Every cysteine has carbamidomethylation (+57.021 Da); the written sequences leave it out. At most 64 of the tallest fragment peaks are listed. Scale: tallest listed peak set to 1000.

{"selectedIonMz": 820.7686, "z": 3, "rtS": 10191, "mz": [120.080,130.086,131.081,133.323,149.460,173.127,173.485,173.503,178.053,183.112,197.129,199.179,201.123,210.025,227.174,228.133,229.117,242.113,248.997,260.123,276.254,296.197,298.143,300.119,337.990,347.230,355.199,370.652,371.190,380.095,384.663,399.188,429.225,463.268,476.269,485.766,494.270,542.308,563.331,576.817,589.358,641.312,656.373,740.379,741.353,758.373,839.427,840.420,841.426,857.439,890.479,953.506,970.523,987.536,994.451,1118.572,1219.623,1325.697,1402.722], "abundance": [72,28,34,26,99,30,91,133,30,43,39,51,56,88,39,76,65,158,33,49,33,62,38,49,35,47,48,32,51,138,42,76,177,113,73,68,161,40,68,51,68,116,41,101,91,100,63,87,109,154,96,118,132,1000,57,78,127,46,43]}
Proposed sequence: LN(deam)SNTQVVLLSATMPSDVLEVTK (possible, 60%); or LNSN(deam)TQVVLLSATMPSDVLEVTK (unlikely, 30%)
Positional isomers that this scan does not fully resolve.
Taxon: Mus musculus | Observed mass: 2459.284 Da
Interpreted peaks for the leading candidate: 347.230 [y3], 476.269 [y4], 589.358 [y5], 890.479 [y8], 987.536 [y9], 494.270 [y9++], 1118.572 [y10], 1219.623 [y11], 229.117 [b2], 758.373 [b7], 857.439 [b8], 970.523 [b9], 130.086 [y1-NH3], 485.766 [y9-NH3++], 298.143 [b3-H2O], 741.353 [b7-NH3], 839.427 [b8-H2O], 840.420 [b8-NH3], 953.506 [b9-NH3], 1325.697 [b13-NH3], 201.123 [a2], 199.179 [internal LL-CO], 227.174 [internal LL], 228.133 [internal QV], 242.113 [internal SAT-H2O], 260.123 [internal SAT], 300.119 [internal PSD], 399.188 [internal PSDV], 641.312 [internal PSDVLE]

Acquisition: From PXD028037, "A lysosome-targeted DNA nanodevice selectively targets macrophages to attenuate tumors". Biological source: Mus musculus. Cleavage enzyme: trypsin. Fragmentation: HCD; instrument: Orbitrap Fusion Lumos.